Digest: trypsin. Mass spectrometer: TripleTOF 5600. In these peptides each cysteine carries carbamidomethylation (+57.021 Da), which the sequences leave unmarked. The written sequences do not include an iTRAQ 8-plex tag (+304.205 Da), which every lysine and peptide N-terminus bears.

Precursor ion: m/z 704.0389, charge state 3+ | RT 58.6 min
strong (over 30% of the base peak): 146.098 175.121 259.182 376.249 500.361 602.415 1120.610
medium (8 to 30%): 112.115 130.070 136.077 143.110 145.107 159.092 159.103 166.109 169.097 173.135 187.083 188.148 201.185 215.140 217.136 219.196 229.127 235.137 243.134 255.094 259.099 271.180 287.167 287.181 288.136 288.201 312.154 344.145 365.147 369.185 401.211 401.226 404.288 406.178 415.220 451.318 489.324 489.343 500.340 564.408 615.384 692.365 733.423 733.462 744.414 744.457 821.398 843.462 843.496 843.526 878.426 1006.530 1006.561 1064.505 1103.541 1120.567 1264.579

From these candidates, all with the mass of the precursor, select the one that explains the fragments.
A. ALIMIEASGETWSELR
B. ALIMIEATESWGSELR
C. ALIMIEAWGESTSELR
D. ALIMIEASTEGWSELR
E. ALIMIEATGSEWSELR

Result: C, ALIMIEAWGESTSELR.

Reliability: almost certain
Assigned peaks: 159.09 W immonium, 175.12 y1+, 271.18 y2-NH3+, 288.20 y2+, 376.25 b1+, 489.34 b2+, 602.42 b3+, 692.37 y6+, 733.46 b4+, 821.40 y7+, 878.43 y8+, 1064.51 y9+, 1264.58 y11+